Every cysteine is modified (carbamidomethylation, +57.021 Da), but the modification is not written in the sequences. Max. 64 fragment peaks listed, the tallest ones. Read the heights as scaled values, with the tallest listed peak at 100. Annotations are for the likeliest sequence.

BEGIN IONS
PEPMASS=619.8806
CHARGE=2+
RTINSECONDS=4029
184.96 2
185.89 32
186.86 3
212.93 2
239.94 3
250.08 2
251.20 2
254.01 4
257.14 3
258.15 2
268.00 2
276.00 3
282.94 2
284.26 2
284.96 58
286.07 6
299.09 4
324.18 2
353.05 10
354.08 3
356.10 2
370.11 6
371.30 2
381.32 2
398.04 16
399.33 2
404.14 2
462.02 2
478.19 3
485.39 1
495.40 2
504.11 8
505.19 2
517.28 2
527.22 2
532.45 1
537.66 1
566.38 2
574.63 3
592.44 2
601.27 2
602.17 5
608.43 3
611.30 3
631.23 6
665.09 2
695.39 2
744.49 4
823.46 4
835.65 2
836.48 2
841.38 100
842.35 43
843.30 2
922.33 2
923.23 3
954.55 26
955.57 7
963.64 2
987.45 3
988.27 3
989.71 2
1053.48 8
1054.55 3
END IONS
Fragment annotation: y2 at 276.00; y3 at 404.14; y6 at 631.23; y7 at 744.49; y8 at 841.38; y9 at 954.55; y10 at 1053.48; y10++ at 527.22; b2 at 185.89; b3 at 284.96; b4 at 398.04; b6 at 608.43; y8-H2O at 823.46; b5-NH3 at 478.19; a3 at 257.14; a4 at 370.11; y8 isotope at 842.35; y9 isotope at 955.57; y10 isotope at 1054.55
Likeliest peptide: GQVLPIGGLKEK, 0.99
Formula: C56H99N15O16
Mass error: +5.8 ppm
Explained intensity: 74%
Protein: Lon protease (lon, P0A9M0)
Position in protein: 711-722
Protein's organism: Escherichia coli
Residues the ladder does not order: G1-Q2, G7-L9, E11-K12

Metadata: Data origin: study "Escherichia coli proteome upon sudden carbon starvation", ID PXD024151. Sampled organism(s): Escherichia coli. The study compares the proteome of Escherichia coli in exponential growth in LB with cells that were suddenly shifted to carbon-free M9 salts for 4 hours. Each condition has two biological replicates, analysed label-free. The protease used was trypsin. Setup: LTQ Orbitrap Elite, CID. MS2 resolution: low (0.5 m/z tolerance).